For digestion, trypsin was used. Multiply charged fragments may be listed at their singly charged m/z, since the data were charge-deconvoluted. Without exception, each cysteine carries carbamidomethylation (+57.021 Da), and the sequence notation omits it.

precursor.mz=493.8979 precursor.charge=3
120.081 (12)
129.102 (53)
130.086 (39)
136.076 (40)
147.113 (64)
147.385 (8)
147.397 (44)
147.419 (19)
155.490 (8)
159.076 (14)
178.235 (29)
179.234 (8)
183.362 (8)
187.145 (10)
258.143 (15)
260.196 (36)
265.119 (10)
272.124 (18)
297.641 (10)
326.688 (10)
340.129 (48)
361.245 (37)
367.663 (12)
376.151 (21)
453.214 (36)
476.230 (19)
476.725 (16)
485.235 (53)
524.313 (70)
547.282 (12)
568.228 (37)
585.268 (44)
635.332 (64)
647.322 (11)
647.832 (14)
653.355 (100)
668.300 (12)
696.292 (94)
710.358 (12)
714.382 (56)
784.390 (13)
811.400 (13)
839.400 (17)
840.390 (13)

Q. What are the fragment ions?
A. y1 +K (147.11), y2 +L (260.20), y3 +T (361.25), y4 +Y (524.31), y5 +E (653.36), y6 +M (784.39), b3 +DSH (340.13), b4 +L (453.21), b5 +D (568.23), b6 +Q (696.29), y1-18 (129.10), y1-17 (130.09), y5-18 (635.33), a6 (668.30), YT internal (265.12), Y immonium (136.08)

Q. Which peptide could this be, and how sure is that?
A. {"DSHLDQMEYTLK": "99%"}

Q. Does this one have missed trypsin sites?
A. There are none.

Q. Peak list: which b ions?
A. b3, b4, b5 and b6.

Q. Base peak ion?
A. You are looking at y5 at m/z 653.355, which corresponds to the last 5 residues (EYTLK), charge 1+.

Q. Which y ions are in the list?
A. y1, y2, y3, y4, y5 and y6.